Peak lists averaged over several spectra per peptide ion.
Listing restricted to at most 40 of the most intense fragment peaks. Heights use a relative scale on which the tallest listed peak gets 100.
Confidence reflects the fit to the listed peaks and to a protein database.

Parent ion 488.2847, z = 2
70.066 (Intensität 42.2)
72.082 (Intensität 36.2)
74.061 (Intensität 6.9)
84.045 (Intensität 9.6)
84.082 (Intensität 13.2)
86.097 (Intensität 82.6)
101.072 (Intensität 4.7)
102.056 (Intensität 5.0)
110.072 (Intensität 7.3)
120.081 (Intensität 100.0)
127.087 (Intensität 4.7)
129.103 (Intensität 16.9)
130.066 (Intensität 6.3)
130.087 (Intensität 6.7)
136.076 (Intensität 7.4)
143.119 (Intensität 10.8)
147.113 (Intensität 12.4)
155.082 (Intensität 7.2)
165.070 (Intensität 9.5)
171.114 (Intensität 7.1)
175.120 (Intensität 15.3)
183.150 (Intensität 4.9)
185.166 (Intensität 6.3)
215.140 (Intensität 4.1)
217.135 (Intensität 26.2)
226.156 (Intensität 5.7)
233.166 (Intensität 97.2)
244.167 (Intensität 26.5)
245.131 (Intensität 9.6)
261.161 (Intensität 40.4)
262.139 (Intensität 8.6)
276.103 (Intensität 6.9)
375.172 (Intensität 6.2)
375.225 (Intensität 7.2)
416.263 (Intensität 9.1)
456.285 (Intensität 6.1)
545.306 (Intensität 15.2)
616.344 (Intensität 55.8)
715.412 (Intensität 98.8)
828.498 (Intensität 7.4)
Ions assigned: 175.120 (y1 +R), 416.263 (y3 +QL), 545.306 (y4 +E), 616.344 (y5 +A), 715.412 (y6 +V), 828.498 (y7 +I), 261.161 (b2 +FI), 233.166 (a2), 143.119 (internal VA-CO), 171.114 (internal VA), 72.082 (imm. V), 84.045 (imm. E-H2O), 86.097 (imm. L/I), 101.072 (imm. Q), 102.056 (imm. E), 120.081 (imm. F)
Peptide: FIVAEQLR (fairly high, 85%) or IFVAELQR (very low, 10%)
The evidence is split between these peptides.
Modifications: none | Intensity explained: 70% | Bond coverage: 6 of 7 | Source protein: Mannose-1-phosphate guanylyltransferase (manC, P24174) | Position in protein: 66-73

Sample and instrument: The sample analysed here came from Escherichia coli. Fragmentation | HCD.